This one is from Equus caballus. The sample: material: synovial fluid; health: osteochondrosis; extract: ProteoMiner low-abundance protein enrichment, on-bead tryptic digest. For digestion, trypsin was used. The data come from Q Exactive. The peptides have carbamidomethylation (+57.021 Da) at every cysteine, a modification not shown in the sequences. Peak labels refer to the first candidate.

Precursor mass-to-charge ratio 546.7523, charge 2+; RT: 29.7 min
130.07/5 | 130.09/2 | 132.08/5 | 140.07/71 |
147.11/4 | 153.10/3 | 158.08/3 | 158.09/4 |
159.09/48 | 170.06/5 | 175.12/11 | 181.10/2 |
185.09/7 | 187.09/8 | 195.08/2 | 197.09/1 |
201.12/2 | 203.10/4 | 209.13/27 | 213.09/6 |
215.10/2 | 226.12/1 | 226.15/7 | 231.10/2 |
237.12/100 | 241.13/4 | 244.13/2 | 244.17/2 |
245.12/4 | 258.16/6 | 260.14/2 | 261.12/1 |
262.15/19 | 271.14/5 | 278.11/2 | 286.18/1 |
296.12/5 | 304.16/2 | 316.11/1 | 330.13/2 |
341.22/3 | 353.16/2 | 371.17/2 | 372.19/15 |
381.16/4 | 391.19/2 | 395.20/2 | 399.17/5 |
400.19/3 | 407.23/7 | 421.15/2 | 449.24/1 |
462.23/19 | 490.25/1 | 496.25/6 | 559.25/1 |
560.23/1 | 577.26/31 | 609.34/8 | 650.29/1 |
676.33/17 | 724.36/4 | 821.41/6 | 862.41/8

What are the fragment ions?
y1 at 175.12 | y2 at 262.15 | y3 at 391.19 | y4 at 462.23 | y5 at 577.26 | y6 at 676.33 | y7 at 862.41 | b2 at 231.10 | y1-NH3 at 158.09 | y2-NH3 at 245.12 | y5-H2O at 559.25 | y5-NH3 at 560.23 | b2-H2O at 213.09 | b3-H2O at 399.17 | a2 at 203.10 | int DAE at 316.11 | W immonium at 159.09

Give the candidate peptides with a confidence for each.
ETWVDAESR (confidence 99%)

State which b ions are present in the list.
b2.

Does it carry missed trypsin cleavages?
There are none.

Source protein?
Aggrecan core protein (ACAN, F7C3C6), residues 2474 to 2482 (other genes whose proteins hold it: 1).

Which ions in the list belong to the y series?
y1, y2, y3, y4, y5, y6 and y7.